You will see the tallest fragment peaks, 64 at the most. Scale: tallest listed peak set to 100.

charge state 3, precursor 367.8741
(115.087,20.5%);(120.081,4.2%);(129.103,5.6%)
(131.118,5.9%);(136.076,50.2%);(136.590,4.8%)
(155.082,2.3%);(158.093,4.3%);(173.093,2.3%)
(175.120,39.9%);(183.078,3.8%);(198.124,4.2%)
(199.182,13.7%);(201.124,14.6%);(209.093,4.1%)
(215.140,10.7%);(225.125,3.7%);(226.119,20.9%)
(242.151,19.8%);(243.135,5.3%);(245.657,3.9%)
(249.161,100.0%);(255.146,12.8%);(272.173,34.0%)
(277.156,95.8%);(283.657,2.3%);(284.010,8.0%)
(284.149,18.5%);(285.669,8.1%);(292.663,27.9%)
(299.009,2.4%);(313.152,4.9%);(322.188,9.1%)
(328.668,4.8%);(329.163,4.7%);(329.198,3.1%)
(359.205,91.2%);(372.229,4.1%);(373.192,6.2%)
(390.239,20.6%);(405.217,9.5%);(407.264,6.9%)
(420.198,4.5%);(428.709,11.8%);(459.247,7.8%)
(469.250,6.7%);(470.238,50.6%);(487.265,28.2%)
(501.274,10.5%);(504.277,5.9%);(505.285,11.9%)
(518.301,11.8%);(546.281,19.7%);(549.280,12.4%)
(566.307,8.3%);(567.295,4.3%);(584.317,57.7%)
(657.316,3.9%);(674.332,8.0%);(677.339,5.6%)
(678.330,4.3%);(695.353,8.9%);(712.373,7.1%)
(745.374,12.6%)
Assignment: IYIQPQSPR - 99%
Mods: none
Molecular formula: C50H80N14O14
Mass error: +2.4 ppm
Explained intensity: 74%
Neutral mass: 1100.600 Da
What each peak is: 175.120 -> y1, 272.173 -> y2, 136.590 -> y2++, 359.205 -> y3, 487.265 -> y4, 584.317 -> y5, 292.663 -> y5++, 712.373 -> y6, 277.156 -> b2, 390.239 -> b3, 518.301 -> b4, 158.093 -> y1-NH3, 255.146 -> y2-NH3, 469.250 -> y4-H2O, 470.238 -> y4-NH3, 566.307 -> y5-H2O, 567.295 -> y5-NH3, 283.657 -> y5-H2O++, 284.149 -> y5-NH3++, 695.353 -> y6-NH3, 372.229 -> b3-H2O, 501.274 -> b4-NH3, 249.161 -> a2, 198.124 -> QP-CO internal, 226.119 -> QP internal, 242.151 -> IQ internal, 313.152 -> PQS internal, 405.217 -> YIQ internal, 136.076 -> Y immonium

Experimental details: Source organism: Homo sapiens. Peptides were produced with trypsin as the protease. The technique used to fragment the peptides was HCD.